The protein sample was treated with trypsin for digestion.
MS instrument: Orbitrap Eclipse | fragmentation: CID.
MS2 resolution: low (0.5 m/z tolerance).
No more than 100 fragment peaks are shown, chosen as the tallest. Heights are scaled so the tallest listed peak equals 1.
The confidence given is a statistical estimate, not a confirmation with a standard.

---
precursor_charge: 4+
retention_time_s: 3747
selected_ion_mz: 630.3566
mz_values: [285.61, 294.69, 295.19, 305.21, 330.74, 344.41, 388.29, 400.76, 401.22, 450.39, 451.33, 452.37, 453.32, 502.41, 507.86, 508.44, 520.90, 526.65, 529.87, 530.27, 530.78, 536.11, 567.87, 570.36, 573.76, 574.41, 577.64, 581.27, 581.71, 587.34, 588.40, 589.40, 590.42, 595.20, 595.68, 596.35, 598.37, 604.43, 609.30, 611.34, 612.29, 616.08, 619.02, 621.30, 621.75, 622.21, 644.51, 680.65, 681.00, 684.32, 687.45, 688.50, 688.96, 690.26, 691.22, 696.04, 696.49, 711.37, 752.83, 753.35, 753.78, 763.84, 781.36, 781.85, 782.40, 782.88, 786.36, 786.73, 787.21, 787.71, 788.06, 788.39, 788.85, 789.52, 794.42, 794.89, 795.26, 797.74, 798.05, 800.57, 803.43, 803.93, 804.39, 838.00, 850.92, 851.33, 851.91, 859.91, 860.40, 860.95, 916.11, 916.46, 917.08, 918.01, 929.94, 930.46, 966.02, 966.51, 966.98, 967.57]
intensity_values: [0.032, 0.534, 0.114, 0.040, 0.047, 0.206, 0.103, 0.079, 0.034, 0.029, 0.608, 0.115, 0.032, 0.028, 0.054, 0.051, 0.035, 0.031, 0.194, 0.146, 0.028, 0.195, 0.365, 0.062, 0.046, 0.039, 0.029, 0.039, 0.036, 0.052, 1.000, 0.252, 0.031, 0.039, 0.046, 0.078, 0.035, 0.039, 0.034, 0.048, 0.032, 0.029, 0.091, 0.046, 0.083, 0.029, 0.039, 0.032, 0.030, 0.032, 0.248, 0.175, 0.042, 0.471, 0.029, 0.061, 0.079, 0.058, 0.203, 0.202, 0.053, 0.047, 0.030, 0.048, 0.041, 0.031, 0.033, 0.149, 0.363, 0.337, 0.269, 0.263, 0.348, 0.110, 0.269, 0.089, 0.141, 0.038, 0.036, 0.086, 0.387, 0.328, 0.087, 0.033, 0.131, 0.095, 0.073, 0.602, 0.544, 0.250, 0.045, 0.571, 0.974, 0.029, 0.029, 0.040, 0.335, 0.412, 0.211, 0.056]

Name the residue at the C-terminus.
The residue is lysine (K).

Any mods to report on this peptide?
Yes, it carries a TMTpro tag on the N-terminus, carbamidomethylation on C7 and a TMTpro tag on K17.

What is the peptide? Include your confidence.
[TMTpro]-AQRPSVC[Carbamidomethyl]NSAETLLVHK[TMTpro], 99%

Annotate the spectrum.
y1 +K[TMTpro] (451.33), y2 +H (588.40), y2++ (294.69), y3 +V (687.45), y3++ (344.41), y4 +L (800.57), y11++ (788.85), b11++ (752.83), b12++ +T (803.43), b13++ +L (859.91), b14++ +L (916.46), b15++ +V (966.51), b16+++ +H (690.26), b12-H2O++ (794.42), b13-H2O++ (850.92), y1 isotope (452.37), y2 isotope (589.40)

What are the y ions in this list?
y1, y2, y3, y4 and y11.

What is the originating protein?
Gamma-glutamyl phosphate reductase (proA, A0A291Q8B3), residues 261 to 277.

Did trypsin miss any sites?
There are none.

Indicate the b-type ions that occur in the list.
b11, b12, b13, b14, b15 and b16.